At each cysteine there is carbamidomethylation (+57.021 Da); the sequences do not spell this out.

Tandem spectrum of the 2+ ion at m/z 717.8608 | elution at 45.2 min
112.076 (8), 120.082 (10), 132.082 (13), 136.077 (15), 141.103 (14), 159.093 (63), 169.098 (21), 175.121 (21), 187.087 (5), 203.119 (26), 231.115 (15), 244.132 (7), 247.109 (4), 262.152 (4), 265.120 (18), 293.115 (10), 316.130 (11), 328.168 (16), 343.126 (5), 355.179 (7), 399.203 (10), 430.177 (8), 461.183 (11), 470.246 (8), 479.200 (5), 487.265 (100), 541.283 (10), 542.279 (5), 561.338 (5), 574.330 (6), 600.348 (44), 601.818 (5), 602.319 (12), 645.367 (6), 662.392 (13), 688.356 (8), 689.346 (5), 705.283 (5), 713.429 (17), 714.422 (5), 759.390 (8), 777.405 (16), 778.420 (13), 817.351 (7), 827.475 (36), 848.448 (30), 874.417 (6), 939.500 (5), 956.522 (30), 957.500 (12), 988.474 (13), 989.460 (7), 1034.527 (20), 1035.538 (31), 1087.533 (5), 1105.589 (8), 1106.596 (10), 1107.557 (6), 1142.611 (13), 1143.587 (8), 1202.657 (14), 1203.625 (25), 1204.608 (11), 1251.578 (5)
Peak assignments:
175.121	y1 +R
487.265	y5
600.348	y6 +L
713.429	y7 +L
827.475	y8 +N
956.522	y9 +E
1142.611	y10 +W
293.115	b2 +EY
479.200	b3 +W
939.500	y9-NH3
470.246	y9-NH3 2+
461.183	b3-H2O
817.351	b6-H2O
265.120	a2
141.103	internal-PA-CO
169.098	internal-PA
316.130	internal-WE
430.177	internal-WEN
136.077	Imm-Y
159.093	Imm-W
ID: EYWENLLPASGR [confident]
PTMs: none
Chemical formula: C65H95N17O20
Error: +9.1 ppm
Bond coverage: 7 of 11
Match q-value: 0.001
From protein: S-methylmethionine--homocysteine S-methyltransferase BHMT2 (BHMT2, Q9H2M3)
Taxon: Homo sapiens
Order not shown by the fragments: E1-Y2, P8-G11

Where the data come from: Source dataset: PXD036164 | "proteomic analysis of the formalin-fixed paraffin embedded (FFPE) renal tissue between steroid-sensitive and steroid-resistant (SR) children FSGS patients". The sample material stems from Homo sapiens. Experimental condition: material: kidney biopsy, formalin-fixed paraffin-embedded; clinical group: focal segmental glomerulosclerosis (children). The digesting enzyme was trypsin. Spectra were recorded on Q Exactive HF using HCD fragmentation.